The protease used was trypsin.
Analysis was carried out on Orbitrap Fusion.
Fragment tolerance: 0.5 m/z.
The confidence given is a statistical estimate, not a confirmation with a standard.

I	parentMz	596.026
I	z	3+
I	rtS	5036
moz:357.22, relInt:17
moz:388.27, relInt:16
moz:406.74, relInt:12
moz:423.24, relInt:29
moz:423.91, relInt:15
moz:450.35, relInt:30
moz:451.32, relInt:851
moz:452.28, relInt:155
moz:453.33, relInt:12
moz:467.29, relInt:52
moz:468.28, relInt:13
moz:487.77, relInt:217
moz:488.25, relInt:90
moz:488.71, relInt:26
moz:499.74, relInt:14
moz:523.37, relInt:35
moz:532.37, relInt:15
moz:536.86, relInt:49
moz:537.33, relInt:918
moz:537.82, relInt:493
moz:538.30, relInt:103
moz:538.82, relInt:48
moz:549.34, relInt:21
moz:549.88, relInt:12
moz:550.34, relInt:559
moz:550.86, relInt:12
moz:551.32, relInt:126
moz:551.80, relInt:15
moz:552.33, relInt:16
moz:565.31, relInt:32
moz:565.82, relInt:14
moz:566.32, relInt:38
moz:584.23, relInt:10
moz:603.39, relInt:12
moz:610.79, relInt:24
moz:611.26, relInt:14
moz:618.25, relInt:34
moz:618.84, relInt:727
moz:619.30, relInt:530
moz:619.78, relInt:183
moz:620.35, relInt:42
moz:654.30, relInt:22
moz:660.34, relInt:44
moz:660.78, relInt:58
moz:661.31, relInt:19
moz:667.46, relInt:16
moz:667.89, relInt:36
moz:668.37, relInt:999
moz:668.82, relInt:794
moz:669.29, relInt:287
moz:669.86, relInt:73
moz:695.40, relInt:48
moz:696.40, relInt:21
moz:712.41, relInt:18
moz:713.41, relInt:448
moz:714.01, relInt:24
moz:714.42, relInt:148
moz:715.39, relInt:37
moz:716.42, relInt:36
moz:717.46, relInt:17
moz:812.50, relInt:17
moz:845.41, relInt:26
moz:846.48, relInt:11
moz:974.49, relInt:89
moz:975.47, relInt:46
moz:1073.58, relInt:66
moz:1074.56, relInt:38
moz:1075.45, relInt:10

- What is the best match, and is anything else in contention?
  [TMTpro]-IGGAIEEVYVK[TMTpro] (0.99)

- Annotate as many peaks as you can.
  - 423.24: b6++
- 451.32: y1
- 452.28: y1 isotope
- 487.77: b7++
- 537.33: b8++
- 550.34: y2
- 618.84: b9++
- 668.37: b10++
- 695.40: y3-H2O
- 713.41: y3
- 845.41: b6
- 846.48: b6 isotope
- 974.49: b7
- 975.47: b7 isotope
- 1073.58: b8
- 1074.56: b8 isotope

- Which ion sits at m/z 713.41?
  m/z 713.41 is identified as y3, representing the last 3 residues (YVK), charge 1+.

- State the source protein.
  Complement component C8 beta chain (EGK_00817, G7MH97), residues 385 to 395 (not unique: other genes encoding it, 1).

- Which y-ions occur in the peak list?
  y1, y2 and y3.